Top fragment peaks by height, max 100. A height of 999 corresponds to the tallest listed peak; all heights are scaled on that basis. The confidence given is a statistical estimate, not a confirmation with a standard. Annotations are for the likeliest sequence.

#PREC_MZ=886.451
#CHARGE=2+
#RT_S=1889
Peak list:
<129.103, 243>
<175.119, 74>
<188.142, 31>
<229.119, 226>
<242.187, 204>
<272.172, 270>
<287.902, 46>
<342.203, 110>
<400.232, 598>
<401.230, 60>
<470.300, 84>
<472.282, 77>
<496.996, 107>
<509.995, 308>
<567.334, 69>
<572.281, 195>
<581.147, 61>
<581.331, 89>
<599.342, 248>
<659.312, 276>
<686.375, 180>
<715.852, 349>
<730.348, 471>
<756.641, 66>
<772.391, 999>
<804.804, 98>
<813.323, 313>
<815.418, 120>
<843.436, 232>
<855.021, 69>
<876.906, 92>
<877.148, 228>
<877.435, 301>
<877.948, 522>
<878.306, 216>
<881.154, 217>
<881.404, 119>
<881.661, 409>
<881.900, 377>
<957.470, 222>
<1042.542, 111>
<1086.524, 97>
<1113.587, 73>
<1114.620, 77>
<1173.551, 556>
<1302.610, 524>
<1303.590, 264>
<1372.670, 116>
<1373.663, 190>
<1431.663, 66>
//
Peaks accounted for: y1 (175.119) | y2 (272.172) | y3 (400.232) | y5 (572.281) | y6 (659.312) | y7 (730.348) | y8 (843.436) | y9 (957.470) | y10 (1086.524) | y11 (1173.551) | y12 (1302.610) | y13^2+ (715.852) | y14^2+ (772.391) | b2 (229.119) | b3 (342.203) | b4 (470.300) | b5 (599.342) | b6 (686.375) | b7 (815.418) | b9 (1042.542) | b10 (1113.587) | b13 (1372.670) | b5-H2O (581.331) | precursor-H2O^2+ (877.435) | LK internal (242.187) | b13 M+1 (1373.663)
Peptide matches:
#1 VELKESENLASGDQPR (confidence 0.99)
PTMs: none
Calculated monoisotopic mass: 1770.8748 Da
Matched intensity: 63%
Cleavages seen: 13 of 15
Source protein: tRNA (guanine(26)-N(2))-dimethyltransferase (TRMT1, Q9NXH9)
Protein positions: 127-142
Taxon: Homo sapiens
Neutral mass: 1770.887 Da
Order not shown by the fragments: V1-E2, G12-D13

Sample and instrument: Species of origin: Homo sapiens. For digestion, trypsin was used. Fragmentation type: HCD.